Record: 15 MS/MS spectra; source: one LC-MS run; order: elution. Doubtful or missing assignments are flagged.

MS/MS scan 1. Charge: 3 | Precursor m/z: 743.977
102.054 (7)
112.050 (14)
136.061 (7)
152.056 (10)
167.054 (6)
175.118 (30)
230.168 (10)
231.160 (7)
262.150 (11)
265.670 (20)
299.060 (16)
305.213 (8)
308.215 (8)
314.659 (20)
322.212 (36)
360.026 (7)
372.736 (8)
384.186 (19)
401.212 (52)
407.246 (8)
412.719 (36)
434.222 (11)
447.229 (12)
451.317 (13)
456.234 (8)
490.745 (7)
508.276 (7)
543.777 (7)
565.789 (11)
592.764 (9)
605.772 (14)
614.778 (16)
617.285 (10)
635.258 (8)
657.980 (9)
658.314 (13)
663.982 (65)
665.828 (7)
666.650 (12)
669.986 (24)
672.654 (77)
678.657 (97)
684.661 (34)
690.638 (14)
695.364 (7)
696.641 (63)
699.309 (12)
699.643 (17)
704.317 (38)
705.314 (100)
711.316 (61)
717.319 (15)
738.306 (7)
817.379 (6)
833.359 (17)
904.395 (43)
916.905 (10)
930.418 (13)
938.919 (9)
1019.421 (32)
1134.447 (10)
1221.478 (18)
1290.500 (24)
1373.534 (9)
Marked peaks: 175.118: y1, 401.212: y3, 617.285: y5, 704.317: y6, 833.359: y7, 904.395: y8, 1019.421: y9, 1134.447: y10, 1221.478: y11, 231.160: b1²⁺, 314.659: b2²⁺, 384.186: y3-NH3, 1290.500: y12-H3PO4, 265.670: b2-H3PO4²⁺, 322.212: b3-H3PO4²⁺, 372.736: b4-H3PO4²⁺, 412.719: b4-H2O²⁺, 456.234: b5-H3PO4²⁺, 614.778: b8-H3PO4²⁺, 711.316: precursor-H3PO4³⁺, 738.306: precursor-NH3³⁺, 102.054: Imm-E, 305.213: cleaved tag
Putative peptide: [TMTpro]-RS[Phospho]LTS[Phospho]SDDAESSEPER [0.85]; alternatively [TMTpro]-RS[Phospho]LT[Phospho]SSDDAESSEPER [0.10]
Localization is not certain.

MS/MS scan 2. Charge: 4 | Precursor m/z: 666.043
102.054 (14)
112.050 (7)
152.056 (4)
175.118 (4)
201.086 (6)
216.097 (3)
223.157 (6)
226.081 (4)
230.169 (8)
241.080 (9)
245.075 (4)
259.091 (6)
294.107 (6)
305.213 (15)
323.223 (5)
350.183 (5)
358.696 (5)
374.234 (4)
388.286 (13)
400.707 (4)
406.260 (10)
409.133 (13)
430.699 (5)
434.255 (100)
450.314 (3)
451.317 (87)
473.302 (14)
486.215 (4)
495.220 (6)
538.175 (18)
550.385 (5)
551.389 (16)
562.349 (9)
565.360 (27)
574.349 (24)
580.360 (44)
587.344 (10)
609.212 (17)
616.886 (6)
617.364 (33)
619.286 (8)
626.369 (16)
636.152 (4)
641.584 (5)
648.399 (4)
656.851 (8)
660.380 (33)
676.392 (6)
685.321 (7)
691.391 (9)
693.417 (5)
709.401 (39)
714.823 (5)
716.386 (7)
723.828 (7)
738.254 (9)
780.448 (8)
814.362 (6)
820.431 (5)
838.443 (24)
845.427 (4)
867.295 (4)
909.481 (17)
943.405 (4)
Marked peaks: 451.317: y1, 565.360: y2, 693.417: y3, 780.448: y4, 685.321: b3, 814.362: b4, 943.405: b5, 676.392: y3-NH3, 473.302: b2-H3PO4, 587.344: b3-H3PO4, 716.386: b4-H3PO4, 845.427: b5-H3PO4, 102.054: Imm-E, 305.213: cleaved tag
Putative peptide: [TMTpro]-S[Phospho]VNEENGEVS[Phospho]EDQSQNK[TMTpro] [0.95]

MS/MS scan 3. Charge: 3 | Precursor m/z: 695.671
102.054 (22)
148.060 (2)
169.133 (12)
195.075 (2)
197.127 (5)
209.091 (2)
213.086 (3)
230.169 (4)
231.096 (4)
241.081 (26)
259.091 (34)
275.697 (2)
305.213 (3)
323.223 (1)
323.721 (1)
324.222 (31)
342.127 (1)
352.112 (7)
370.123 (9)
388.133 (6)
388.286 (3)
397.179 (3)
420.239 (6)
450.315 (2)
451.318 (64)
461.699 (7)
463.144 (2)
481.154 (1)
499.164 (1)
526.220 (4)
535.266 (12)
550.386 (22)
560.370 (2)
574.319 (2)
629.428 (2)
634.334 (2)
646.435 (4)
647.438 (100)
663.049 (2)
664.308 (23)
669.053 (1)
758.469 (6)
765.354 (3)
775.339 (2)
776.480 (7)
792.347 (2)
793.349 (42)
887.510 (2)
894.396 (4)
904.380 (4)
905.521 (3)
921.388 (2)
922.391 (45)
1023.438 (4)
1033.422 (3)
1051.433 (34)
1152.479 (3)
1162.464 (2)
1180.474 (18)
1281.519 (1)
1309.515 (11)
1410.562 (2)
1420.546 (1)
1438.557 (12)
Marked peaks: 451.318: y1, 550.386: y2, 275.697: y2²⁺, 647.438: y3, 324.222: y3²⁺, 776.480: y4, 905.521: y5, 420.239: b1, 535.266: b2, 664.308: b3, 793.349: b4, 922.391: b5, 1051.433: b6, 1180.474: b7, 1309.515: b8, 1438.557: b9, 629.428: y3-H2O, 758.469: y4-H2O, 887.510: y5-H2O, 775.339: b4-H2O, 904.380: b5-H2O, 1033.422: b6-H2O, 1162.464: b7-H2O, 1420.546: b9-H2O, 765.354: a4, 894.396: a5, 1023.438: a6, 1152.479: a7, 1281.519: a8, 1410.562: a9, 169.133: PV-CO internal, 197.127: PV internal, 231.096: EE-CO internal, 241.081: EE-H2O internal, 259.091: EE internal, 370.123: EEE-H2O internal, 388.133: EEE internal, 102.054: Imm-E, 305.213: cleaved tag
Putative peptide: [TMTpro]-DDEEEEEEEPVK[TMTpro] [0.99]

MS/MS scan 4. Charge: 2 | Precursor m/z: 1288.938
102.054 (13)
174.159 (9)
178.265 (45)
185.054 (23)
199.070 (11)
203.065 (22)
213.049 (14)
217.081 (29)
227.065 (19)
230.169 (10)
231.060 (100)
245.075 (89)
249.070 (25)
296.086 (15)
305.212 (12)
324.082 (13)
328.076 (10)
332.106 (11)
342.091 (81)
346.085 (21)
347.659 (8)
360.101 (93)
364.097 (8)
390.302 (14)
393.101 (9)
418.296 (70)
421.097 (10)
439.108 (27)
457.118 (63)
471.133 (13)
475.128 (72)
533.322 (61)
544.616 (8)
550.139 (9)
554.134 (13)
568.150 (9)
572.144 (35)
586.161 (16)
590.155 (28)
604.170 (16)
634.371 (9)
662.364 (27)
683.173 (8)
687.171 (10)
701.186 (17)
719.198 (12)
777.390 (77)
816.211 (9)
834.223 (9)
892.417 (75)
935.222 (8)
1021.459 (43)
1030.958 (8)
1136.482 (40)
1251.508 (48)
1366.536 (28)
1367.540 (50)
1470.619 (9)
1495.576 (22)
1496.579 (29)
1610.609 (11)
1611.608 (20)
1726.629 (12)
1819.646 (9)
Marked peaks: 249.070: y2, 364.097: y3, 418.296: b1, 533.322: b2, 662.364: b3, 777.390: b4, 892.417: b5, 1021.459: b6, 1136.482: b7, 1251.508: b8, 1366.536: b9, 1495.576: b10, 1610.609: b11, 231.060: y2-H2O, 346.085: y3-H2O, 475.128: y4-H2O, 590.155: y5-H2O, 834.223: y7-H2O, 390.302: a1, 634.371: a3, 217.081: DE-CO internal, 227.065: DE-H2O internal, 245.075: DE internal, 342.091: DED-H2O internal, 360.101: DED internal, 102.054: Imm-E, 305.212: cleaved tag, 1496.579: b10+i, 1611.608: b11+i
Putative peptide: [TMTpro]-LDEDDEDDDEDDEDDEDDD [0.99]

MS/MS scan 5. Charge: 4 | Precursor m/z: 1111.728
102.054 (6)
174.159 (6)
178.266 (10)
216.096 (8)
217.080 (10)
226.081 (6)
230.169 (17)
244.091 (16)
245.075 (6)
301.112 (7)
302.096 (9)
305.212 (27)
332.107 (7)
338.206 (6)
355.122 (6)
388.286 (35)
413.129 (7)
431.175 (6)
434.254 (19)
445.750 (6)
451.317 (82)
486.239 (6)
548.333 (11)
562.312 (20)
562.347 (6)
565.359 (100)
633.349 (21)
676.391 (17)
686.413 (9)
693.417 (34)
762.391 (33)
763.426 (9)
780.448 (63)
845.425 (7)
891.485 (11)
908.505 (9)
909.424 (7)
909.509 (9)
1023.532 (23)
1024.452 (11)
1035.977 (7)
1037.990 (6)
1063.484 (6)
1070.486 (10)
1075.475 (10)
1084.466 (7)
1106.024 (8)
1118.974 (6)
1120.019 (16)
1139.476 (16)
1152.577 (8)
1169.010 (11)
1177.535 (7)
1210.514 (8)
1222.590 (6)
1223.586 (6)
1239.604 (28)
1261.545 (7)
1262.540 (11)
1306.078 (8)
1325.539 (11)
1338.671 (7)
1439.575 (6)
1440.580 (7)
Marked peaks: 451.317: y1, 565.359: y2, 693.417: y3, 780.448: y4, 908.505: y5, 1023.532: y6, 1152.577: y7, 1239.604: y8, 1338.671: y9, 434.254: b1, 562.312: b2, 633.349: b3, 762.391: b4, 909.424: b5, 1024.452: b6, 1139.476: b7, 1210.514: b8, 1325.539: b9, 1439.575: b10, 1084.466: b13²⁺, 548.333: y2-NH3, 676.391: y3-NH3, 763.426: y4-NH3, 891.485: y5-NH3, 445.750: y5-H2O²⁺, 1222.590: y8-NH3, 845.425: b5-CH4SO, 1075.475: b7-CH4SO, 1261.545: b9-CH4SO, 1118.974: b14-H3PO4²⁺, 216.096: QS internal, 217.080: SE internal, 226.081: NE-H2O internal, 244.091: NE internal, 245.075: ED internal, 301.112: ADN internal, 302.096: DDA internal, 332.107: SED internal, 431.175: VSED internal, 562.347: EK[TMTpro] internal, 102.054: Imm-E, 305.212: cleaved tag, 909.509: y5+i, 1223.586: y8-NH3+i, 1440.580: b10+i
Putative peptide: [TMTpro]-EQAEM[Oxidation]DDADNS[Phospho]EK[TMTpro]S[Phospho]VNEENGEVSEDQSQNK[TMTpro] [0.95]

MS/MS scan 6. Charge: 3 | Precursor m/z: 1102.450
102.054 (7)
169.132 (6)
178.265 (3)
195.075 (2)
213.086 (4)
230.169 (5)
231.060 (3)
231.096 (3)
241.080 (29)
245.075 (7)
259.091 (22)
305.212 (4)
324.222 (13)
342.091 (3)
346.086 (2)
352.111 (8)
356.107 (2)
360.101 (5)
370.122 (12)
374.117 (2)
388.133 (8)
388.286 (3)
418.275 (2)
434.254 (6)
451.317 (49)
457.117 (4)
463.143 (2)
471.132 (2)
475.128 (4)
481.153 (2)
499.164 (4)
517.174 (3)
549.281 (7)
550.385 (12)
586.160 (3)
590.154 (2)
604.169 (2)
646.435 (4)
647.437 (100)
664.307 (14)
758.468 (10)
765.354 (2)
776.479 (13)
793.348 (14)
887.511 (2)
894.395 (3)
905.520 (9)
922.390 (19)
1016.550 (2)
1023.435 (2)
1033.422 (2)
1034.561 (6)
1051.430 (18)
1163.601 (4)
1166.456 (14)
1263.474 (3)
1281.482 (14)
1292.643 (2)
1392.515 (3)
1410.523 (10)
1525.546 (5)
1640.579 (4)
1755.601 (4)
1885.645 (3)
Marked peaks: 451.317: y1, 550.385: y2, 647.437: y3, 324.222: y3²⁺, 776.479: y4, 905.520: y5, 1034.561: y6, 1163.601: y7, 1292.643: y8, 434.254: b1, 549.281: b2, 664.307: b3, 793.348: b4, 922.390: b5, 1051.430: b6, 1166.456: b7, 1281.482: b8, 1410.523: b9, 1525.546: b10, 1640.579: b11, 1755.601: b12, 758.468: y4-H2O, 887.511: y5-H2O, 1016.550: y6-H2O, 1033.422: b6-H2O, 1263.474: b8-H2O, 1392.515: b9-H2O, 765.354: a4, 894.395: a5, 1023.435: a6, 231.060: DD internal, 231.096: EE-CO internal, 241.080: EE-H2O internal, 245.075: DE internal, 259.091: EE internal, 342.091: DDE-H2O internal, 346.086: DDD internal, 356.107: DEE-H2O internal, 360.101: DDE internal, 370.122: EEE-H2O internal, 374.117: DEE internal, 388.133: EEE internal, 475.128: DDED internal, 517.174: EEEE internal, 102.054: Imm-E, 305.212: cleaved tag
Putative peptide: [TMTpro]-EDDEEEDDEDDDEEEEEEEPVK[TMTpro] [0.99]

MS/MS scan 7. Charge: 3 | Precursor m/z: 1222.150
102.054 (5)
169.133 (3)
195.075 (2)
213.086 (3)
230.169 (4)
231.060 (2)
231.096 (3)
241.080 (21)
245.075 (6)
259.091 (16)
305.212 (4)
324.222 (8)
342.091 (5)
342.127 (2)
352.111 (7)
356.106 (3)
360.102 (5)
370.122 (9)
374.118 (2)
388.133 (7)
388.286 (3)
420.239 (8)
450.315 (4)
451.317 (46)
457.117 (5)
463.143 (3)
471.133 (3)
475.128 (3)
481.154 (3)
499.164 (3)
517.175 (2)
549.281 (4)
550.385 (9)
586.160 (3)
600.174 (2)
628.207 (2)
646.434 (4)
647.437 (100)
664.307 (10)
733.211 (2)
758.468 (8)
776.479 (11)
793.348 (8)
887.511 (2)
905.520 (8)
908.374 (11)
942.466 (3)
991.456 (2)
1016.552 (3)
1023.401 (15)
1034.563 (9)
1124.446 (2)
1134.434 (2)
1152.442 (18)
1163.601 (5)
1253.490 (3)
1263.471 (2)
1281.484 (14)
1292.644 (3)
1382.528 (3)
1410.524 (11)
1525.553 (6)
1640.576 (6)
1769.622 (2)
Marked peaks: 451.317: y1, 550.385: y2, 647.437: y3, 324.222: y3²⁺, 776.479: y4, 905.520: y5, 1034.563: y6, 1163.601: y7, 1292.644: y8, 420.239: b1, 549.281: b2, 664.307: b3, 793.348: b4, 908.374: b5, 1023.401: b6, 1152.442: b7, 1281.484: b8, 1410.524: b9, 1525.553: b10, 1640.576: b11, 1769.622: b12, 758.468: y4-H2O, 887.511: y5-H2O, 1016.552: y6-H2O, 1134.434: b7-H2O, 1263.471: b8-H2O, 1124.446: a7, 1253.490: a8, 1382.528: a9, 231.060: DD internal, 231.096: EE-CO internal, 241.080: EE-H2O internal, 245.075: ED internal, 259.091: EE internal, 342.091: DED-H2O internal, 356.106: EDE-H2O internal, 360.102: DED internal, 370.122: EEE-H2O internal, 374.118: EDE internal, 388.133: EEE internal, 475.128: DEDD internal, 517.175: EEEE internal, 102.054: Imm-E, 305.212: cleaved tag
Putative peptide: [TMTpro]-DEDEDDEEEDDEDDDEEEEEEEPVK[TMTpro] [0.99]

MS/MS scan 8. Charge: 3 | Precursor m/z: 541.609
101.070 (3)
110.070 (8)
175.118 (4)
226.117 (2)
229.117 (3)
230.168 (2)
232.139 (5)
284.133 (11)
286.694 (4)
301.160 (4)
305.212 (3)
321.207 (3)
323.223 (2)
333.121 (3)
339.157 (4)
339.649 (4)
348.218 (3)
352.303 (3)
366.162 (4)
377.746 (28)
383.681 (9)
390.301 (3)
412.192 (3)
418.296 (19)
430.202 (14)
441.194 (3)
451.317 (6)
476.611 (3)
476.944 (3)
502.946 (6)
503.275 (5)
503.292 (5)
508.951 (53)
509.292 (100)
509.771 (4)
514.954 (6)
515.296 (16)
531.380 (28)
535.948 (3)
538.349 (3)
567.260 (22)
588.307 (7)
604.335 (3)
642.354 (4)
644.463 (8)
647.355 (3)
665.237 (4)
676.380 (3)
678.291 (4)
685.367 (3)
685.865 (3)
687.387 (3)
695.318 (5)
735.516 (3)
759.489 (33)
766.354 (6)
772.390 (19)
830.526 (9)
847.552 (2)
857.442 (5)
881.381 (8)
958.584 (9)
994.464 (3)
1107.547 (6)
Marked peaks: 175.118: y1, 232.139: y2, 665.237: y5, 333.121: y5²⁺, 418.296: b1, 531.380: b2, 644.463: b3, 759.489: b4, 830.526: b5, 958.584: b6, 301.160: y3-H3PO4, 430.202: y4-H3PO4, 567.260: y5-H3PO4, 284.133: y5-H3PO4²⁺, 695.318: y6-H3PO4, 766.354: y7-H3PO4, 383.681: y7-H3PO4²⁺, 881.381: y8-H3PO4, 441.194: y8-H3PO4²⁺, 994.464: y9-H3PO4, 1107.547: y10-H3PO4, 604.335: b8-NH3²⁺, 647.355: b9-H3PO4²⁺, 390.301: a1, 508.951: precursor-H3PO4³⁺, 229.117: LD internal, 101.070: Imm-Q, 110.070: Imm-H, 305.212: cleaved tag
Putative peptide: [TMTpro]-ILLDAQHES[Phospho]GR [0.99]

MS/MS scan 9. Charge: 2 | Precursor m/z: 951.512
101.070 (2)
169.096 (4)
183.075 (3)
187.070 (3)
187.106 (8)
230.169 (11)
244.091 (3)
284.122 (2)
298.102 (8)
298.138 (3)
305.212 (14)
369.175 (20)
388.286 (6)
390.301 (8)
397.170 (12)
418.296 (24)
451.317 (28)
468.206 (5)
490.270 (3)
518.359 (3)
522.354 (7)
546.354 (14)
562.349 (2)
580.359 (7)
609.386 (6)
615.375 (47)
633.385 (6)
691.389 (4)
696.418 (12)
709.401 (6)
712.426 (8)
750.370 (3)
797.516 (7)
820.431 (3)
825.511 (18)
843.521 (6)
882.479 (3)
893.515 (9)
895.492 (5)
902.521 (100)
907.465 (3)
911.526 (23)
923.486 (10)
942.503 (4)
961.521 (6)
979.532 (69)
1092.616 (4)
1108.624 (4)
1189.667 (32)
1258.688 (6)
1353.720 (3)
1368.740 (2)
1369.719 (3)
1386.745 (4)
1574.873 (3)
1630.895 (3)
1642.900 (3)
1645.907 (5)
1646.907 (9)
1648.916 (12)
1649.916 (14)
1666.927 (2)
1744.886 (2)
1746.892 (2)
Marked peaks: 451.317: y1, 522.354: y2, 609.386: y3, 696.418: y4, 882.479: y6, 979.532: y7, 490.270: y7²⁺, 1092.616: y8, 1189.667: y9, 418.296: b1, 546.354: b2, 923.486: b5, 961.521: y7-H2O, 1258.688: y10-H3PO4, 1386.745: y11-H3PO4, 615.375: b3-H3PO4, 712.426: b4-H3PO4, 825.511: b5-H3PO4, 1108.624: b8-H3PO4, 1353.720: b11-H3PO4, 390.301: a1, 518.359: a2, 895.492: a5, 902.521: precursor-H3PO4²⁺, 942.503: precursor-H2O²⁺, 187.070: GE internal, 284.122: PGE internal, 101.070: Imm-Q, 305.212: cleaved tag
Putative peptide: [TMTpro]-LQS[Phospho]PLPGESSAK[TMTpro] [0.99]

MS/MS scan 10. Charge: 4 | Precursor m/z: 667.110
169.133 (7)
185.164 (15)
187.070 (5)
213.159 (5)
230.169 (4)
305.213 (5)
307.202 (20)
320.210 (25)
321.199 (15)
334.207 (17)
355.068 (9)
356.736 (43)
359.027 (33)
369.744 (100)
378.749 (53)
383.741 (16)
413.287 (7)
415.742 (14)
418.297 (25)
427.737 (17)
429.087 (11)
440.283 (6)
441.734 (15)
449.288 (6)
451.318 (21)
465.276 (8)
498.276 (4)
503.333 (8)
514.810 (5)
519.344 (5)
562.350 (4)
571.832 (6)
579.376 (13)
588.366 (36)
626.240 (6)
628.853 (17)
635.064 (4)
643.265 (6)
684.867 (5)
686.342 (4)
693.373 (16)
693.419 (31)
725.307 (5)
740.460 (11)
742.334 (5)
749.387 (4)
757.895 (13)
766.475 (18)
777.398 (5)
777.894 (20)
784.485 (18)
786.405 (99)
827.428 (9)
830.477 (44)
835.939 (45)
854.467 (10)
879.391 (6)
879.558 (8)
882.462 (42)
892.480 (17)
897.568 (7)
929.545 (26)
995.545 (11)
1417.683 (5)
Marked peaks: 451.318: y1, 579.376: y2, 693.419: y3, 830.477: y4, 415.742: y4²⁺, 929.545: y5, 465.276: y5²⁺, 514.810: y6²⁺, 571.832: y7²⁺, 628.853: y8²⁺, 693.373: y9²⁺, 757.895: y10²⁺, 786.405: y11²⁺, 835.939: y12²⁺, 892.480: y13²⁺, 418.297: b1, 519.344: b2, 686.342: b3, 882.462: b5, 995.545: b6, 562.350: y2-NH3, 684.867: y9-NH3²⁺, 749.387: y10-NH3²⁺, 777.398: y11-H2O²⁺, 777.894: y11-NH3²⁺, 827.428: y12-NH3²⁺, 588.366: b3-H3PO4, 784.485: b5-H3PO4, 897.568: b6-H3PO4, 854.467: a5, 185.164: VL-CO internal, 187.070: GE internal, 213.159: VL internal, 305.213: cleaved tag
Putative peptide: [TMTpro]-ITS[Phospho]PVLVGEENNVVHNQK[TMTpro] [0.98]

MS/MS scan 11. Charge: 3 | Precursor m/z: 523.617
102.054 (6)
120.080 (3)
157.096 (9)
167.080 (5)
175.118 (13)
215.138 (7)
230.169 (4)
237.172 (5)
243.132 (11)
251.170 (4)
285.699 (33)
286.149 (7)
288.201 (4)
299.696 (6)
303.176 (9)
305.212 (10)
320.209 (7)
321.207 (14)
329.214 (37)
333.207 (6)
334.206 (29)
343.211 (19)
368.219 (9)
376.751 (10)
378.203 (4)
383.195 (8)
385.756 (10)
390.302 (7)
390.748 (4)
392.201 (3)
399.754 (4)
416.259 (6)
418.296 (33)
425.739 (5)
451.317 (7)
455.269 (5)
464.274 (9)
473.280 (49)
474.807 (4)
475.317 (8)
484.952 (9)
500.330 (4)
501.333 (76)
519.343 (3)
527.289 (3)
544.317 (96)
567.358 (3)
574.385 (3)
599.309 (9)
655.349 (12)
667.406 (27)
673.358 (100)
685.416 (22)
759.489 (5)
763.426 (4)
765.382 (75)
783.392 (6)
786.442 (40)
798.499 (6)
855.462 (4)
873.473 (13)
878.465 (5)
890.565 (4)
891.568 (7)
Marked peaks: 175.118: y1, 303.176: y2, 416.259: y3, 473.280: y4, 544.317: y5, 673.358: y6, 786.442: y7, 873.473: y8, 418.296: b1, 599.309: b2, 783.392: b4, 286.149: y2-NH3, 455.269: y4-H2O, 527.289: y5-NH3, 655.349: y6-H2O, 855.462: y8-H2O, 501.333: b2-H3PO4, 685.416: b4-H3PO4, 765.382: b4-H2O, 798.499: b5-H3PO4, 878.465: b5-H2O, 390.302: a1, 215.138: LE-CO internal, 243.132: LE internal, 102.054: Imm-E, 305.212: cleaved tag
Putative peptide: [TMTpro]-LT[Phospho]PSLEAGLQR [0.99]

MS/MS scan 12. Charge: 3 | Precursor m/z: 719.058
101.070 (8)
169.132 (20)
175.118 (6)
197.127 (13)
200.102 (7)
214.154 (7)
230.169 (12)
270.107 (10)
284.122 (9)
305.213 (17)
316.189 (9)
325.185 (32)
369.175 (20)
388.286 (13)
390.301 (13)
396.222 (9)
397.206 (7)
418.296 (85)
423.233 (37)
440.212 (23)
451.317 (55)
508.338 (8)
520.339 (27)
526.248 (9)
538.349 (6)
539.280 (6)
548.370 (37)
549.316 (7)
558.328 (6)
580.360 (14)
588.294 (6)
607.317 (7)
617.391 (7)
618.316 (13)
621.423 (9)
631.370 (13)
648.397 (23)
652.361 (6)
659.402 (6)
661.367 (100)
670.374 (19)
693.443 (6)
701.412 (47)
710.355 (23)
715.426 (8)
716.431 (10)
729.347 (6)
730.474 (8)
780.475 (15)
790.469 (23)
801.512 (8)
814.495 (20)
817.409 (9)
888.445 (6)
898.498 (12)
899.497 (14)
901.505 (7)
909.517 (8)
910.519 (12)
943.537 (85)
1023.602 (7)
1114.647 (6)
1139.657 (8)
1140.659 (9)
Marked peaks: 451.317: y1, 618.316: y2, 817.409: y4, 888.445: y5, 418.296: b1, 701.412: b4, 814.495: b5, 943.537: b6, 1139.657: b8, 520.339: y2-H3PO4, 648.397: y3-H3PO4, 729.347: y3-NH3, 790.469: y5-H3PO4, 1114.647: y8-H3PO4, 390.301: a1, 284.122: PGE internal, 325.185: PVQ internal, 396.222: PVQA internal, 397.206: PGEL internal, 526.248: PGELE internal, 101.070: Imm-Q, 305.213: cleaved tag, 1140.659: b8+i
Putative peptide: [TMTpro]-LPGELEPVQAAQS[Phospho]K[TMTpro] [0.99]

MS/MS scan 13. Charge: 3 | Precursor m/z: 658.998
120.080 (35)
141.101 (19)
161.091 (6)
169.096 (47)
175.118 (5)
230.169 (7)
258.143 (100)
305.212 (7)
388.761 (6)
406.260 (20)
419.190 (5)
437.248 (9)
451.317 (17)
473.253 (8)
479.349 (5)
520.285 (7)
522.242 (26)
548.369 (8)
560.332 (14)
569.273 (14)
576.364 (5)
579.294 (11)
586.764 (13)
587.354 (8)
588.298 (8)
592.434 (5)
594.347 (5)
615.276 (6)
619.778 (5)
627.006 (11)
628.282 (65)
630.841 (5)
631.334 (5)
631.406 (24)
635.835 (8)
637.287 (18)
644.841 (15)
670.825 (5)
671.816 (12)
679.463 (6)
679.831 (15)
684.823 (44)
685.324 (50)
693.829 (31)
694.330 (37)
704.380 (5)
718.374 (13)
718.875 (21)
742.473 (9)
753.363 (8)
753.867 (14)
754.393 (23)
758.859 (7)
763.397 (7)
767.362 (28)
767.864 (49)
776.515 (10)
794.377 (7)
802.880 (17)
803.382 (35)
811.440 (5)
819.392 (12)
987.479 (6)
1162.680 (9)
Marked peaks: 161.091: y2, 258.143: y3, 522.242: b7²⁺, 586.764: b8²⁺, 637.287: b9²⁺, 693.829: b10²⁺, 767.362: b11²⁺, 802.880: b12²⁺, 587.354: b3-H2O, 473.253: b7-H3PO4²⁺, 588.298: b9-H3PO4²⁺, 628.282: b9-H2O²⁺, 644.841: b10-H3PO4²⁺, 684.823: b10-H2O²⁺, 718.374: b11-H3PO4²⁺, 141.101: PA-CO internal, 169.096: PA internal, 120.080: Imm-F, 305.212: cleaved tag, 685.324: b10-H2O²⁺+i, 694.330: b10²⁺+i, 718.875: b11-H3PO4²⁺+i, 767.864: b11²⁺+i
Putative peptide: [TMTpro]-RGSGS[Phospho]VDETLFALPAA [0.80]; alternatively [TMTpro]-RGS[Phospho]GSVDETLFALPAA [0.20]
Localization is not certain.

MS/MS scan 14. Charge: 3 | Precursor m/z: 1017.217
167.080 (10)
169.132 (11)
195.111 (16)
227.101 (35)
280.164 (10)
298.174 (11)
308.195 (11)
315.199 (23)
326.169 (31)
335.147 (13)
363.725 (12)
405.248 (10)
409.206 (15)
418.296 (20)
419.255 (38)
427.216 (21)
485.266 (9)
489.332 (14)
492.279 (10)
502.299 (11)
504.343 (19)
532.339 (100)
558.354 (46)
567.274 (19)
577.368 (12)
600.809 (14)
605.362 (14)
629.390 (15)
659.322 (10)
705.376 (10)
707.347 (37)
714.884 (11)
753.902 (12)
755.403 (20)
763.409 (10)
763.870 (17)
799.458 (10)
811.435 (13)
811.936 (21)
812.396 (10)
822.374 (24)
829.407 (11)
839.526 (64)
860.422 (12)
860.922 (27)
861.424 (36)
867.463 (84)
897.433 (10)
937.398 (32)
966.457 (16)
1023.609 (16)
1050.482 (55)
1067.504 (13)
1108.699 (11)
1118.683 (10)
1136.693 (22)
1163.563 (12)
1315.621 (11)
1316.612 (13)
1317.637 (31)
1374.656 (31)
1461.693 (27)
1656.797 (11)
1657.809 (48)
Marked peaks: 867.463: y8, 860.422: y16²⁺, 419.255: b1, 532.339: b2, 629.390: b3, 839.526: b5, 1023.609: b7, 1136.693: b8, 811.435: y16-H3PO4²⁺, 1118.683: b8-H2O, 504.343: a2, 1108.699: a8, 280.164: LPS-H2O internal, 298.174: LPS internal, 308.195: LPP internal, 405.248: PPLP internal, 492.279: PPLPS internal, 502.299: PPPPL internal, 605.362: PPLPSL internal, 811.936: y16-H3PO4²⁺+i
Putative peptide: [TMTpro]-NLPPLPSLPPPPPPLPSS[Phospho]PPPTSVNR [0.65]; alternatively [TMTpro]-NLPPLPSLPPPPPPLPS[Phospho]SPPPTSVNR [0.20]
Localization is not certain.

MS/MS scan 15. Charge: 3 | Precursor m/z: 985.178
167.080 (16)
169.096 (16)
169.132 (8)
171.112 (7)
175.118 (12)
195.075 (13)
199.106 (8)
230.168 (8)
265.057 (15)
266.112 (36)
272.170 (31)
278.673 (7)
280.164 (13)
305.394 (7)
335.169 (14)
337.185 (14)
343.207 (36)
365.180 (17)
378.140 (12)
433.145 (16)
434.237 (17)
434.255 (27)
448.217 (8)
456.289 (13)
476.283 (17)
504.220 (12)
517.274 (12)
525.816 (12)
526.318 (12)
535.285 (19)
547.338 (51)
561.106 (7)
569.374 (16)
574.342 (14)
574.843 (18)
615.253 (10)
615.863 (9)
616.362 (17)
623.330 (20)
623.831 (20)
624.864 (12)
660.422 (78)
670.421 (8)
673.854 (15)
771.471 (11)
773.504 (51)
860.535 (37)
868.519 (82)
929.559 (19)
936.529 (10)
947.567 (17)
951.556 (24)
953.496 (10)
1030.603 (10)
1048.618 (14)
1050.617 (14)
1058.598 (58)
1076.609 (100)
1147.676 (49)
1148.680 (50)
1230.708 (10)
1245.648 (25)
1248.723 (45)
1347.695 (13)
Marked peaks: 175.118: y1, 272.170: y2, 343.207: y3, 456.289: y4, 569.374: y5, 670.421: y6, 771.471: y7, 868.519: y8, 1245.648: y11, 623.330: y11²⁺, 673.854: y12²⁺, 434.255: b1, 547.338: b2, 660.422: b3, 773.504: b4, 860.535: b5, 947.567: b6, 1076.609: b7, 951.556: y9-H3PO4, 476.283: y9-H3PO4²⁺, 1050.617: y10-H3PO4, 525.816: y10-H3PO4²⁺, 1147.676: y11-H3PO4, 574.342: y11-H3PO4²⁺, 1248.723: y12-H3PO4, 624.864: y12-H3PO4²⁺, 929.559: b6-H2O, 1058.598: b7-H2O, 1048.618: a7, 169.096: PA internal, 171.112: AV internal, 199.106: TP internal, 265.057: PS[Phospho] internal, 378.140: PVT[Phospho] internal, 433.145: PS[Phospho]PA internal, 526.318: PTTLI internal, 574.843: y11-H3PO4²⁺+i, 623.831: y11²⁺+i, 1148.680: y11-H3PO4+i
Putative peptide: [TMTpro]-ELILSSEPS[Phospho]PAVTPVT[Phospho]PTTLIAPR [0.95]

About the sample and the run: TMT-labelled peptides enriched for phosphopeptides (pS/pT/pY), fractionated, analysed by LC-MS with a 180 min gradient. Sample conditions: fraction: 1. Proteolytic enzyme: trypsin. Acquired with HCD fragmentation.